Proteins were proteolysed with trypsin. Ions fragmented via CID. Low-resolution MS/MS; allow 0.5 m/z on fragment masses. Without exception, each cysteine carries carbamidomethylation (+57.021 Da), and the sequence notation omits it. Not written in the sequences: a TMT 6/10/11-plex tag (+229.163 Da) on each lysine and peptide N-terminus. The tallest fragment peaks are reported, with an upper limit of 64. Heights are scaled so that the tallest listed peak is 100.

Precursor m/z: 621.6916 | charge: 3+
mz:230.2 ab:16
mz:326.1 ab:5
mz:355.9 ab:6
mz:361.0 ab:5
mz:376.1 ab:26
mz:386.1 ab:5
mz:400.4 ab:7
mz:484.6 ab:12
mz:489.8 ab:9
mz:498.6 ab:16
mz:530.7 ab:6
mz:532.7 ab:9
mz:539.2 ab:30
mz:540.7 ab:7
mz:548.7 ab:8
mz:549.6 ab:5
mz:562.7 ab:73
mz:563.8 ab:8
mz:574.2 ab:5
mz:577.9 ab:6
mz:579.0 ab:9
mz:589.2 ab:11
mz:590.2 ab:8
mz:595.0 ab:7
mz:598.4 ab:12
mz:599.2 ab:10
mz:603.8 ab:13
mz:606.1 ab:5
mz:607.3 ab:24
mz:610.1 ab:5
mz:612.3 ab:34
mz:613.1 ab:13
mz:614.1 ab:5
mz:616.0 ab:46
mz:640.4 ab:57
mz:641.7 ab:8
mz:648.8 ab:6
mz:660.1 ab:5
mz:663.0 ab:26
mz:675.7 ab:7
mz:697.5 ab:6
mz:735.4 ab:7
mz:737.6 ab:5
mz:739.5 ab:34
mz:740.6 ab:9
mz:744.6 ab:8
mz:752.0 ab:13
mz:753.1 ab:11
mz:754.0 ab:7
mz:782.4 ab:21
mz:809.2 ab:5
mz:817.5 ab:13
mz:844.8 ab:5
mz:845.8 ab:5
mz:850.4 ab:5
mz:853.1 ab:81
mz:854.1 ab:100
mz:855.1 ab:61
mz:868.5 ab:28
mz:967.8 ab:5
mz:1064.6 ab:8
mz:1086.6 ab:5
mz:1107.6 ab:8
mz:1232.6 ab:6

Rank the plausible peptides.
MNRPAPVEVTYK, 99%

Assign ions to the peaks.
400.4 (b5 2+), 484.6 (y6 2+), 498.6 (b7 2+), 532.7 (y7 2+), 562.7 (b8 2+), 612.3 (b9 2+), 616.0 (prec-H2O 3+), 640.4 (y3), 663.0 (b10 2+), 735.4 (b11-H2O 2+), 739.5 (y4), 740.6 (y4 isotope), 744.6 (b11 2+), 752.0 (y11 2+), 782.4 (b5-NH3), 850.4 (y5-H2O), 868.5 (y5), 1064.6 (y7), 1107.6 (b8-NH3)

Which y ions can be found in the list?
y3, y4, y5, y6, y7 and y11.